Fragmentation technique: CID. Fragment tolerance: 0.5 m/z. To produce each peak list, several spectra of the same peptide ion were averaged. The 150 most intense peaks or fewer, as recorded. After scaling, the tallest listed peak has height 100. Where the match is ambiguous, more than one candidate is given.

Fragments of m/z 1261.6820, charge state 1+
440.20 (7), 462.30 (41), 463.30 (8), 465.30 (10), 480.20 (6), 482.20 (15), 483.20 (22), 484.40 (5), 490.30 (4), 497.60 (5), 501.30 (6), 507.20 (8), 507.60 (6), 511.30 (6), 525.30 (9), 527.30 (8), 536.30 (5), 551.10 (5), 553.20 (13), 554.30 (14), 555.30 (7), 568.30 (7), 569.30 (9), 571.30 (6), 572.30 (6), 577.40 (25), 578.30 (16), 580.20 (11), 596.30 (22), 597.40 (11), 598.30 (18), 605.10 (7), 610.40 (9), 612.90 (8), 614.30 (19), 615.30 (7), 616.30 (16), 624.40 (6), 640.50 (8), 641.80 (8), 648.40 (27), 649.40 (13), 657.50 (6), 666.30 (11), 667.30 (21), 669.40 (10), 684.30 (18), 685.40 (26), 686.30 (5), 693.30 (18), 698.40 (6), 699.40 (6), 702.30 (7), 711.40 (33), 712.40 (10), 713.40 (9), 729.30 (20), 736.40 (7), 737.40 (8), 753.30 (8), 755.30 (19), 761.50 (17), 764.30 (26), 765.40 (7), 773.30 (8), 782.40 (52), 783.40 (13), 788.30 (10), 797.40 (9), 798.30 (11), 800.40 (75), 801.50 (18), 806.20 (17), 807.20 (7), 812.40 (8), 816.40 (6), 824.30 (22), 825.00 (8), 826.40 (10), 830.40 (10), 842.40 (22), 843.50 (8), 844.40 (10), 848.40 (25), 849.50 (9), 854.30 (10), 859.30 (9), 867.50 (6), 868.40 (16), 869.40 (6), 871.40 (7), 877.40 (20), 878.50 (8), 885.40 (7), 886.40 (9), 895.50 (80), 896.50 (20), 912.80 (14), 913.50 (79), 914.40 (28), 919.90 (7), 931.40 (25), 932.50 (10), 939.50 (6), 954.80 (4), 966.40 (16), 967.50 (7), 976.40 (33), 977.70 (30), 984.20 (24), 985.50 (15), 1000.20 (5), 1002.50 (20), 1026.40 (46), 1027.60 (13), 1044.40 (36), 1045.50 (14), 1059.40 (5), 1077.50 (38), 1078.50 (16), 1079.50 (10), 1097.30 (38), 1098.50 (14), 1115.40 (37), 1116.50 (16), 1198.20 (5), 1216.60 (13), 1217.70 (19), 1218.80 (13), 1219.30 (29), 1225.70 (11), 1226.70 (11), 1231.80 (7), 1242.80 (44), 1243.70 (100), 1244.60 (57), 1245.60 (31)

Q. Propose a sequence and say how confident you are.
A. AITGASLADIMAK
Estimated confidence: 99%

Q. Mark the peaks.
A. 462.30 y4; 648.40 y6; 761.50 y7; 848.40 y8; 976.40 y10; 1077.50 y11; 614.30 b7; 685.40 b8; 800.40 b9; 913.50 b10; 1044.40 b11; 830.40 y8-H2O; 483.20 b6-H2O; 596.30 b7-H2O; 667.30 b8-H2O; 782.40 b9-H2O; 895.50 b10-H2O; 1026.40 b11-H2O; 1243.70 p-H2O; 463.30 y4 isotope; 484.40 b6-H2O isotope; 597.40 b7-H2O isotope; 615.30 b7 isotope; 649.40 y6 isotope; 686.30 b8 isotope; 783.40 b9-H2O isotope; 801.50 b9 isotope; 849.50 y8 isotope; 896.50 b10-H2O isotope; 914.40 b10 isotope; 1027.60 b11-H2O isotope; 1045.50 b11 isotope; 1078.50 y11 isotope